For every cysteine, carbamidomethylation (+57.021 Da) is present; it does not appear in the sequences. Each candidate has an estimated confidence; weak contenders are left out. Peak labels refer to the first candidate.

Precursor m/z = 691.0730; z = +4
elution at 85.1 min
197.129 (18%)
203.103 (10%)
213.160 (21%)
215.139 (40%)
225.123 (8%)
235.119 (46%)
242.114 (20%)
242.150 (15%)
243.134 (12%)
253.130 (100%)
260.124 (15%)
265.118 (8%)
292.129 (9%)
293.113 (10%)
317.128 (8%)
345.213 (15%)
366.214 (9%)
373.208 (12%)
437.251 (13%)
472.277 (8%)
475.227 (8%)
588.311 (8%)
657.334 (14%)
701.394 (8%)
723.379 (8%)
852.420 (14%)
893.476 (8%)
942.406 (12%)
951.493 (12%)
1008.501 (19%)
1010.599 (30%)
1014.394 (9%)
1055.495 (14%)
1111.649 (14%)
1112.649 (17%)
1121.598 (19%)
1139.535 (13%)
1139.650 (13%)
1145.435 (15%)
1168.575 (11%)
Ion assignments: y2 +PH = 253.13 | y3 +L = 366.21 | y4 +A = 437.25 | y6 +GY = 657.33 | y8²⁺ +YE = 475.23 | b2 +TT = 203.10 | b3 +G = 260.12 | b4 +L = 373.21 | b5 +V = 472.28 | y2-H2O = 235.12 | b3-H2O = 242.11 | a4 = 345.21 | internal-GYA = 292.13
Possible identities: {"TTGLVCDSGDGVSHMVPVYEGYALPH": "90%"}
Mods: only the fixed ones
Formula: C120H181N31O40S2
Calculated mass: 2760.2524 Da
Share of listed intensity explained: 42%
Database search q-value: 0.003
Peptide ends: one end was not made by the enzyme
Stretches of unproven order: C6-V18, Y19-E20, G21-Y22, P25-H26

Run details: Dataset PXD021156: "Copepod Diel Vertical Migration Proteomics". Sample conditions: organism: Pleuromamma xiphias; material: whole body (single copepod); setting: open ocean, subtropical Atlantic, plankton tow. The peptides result from digestion with trypsin. Fragmentation by HCD; spectra measured on Q Exactive.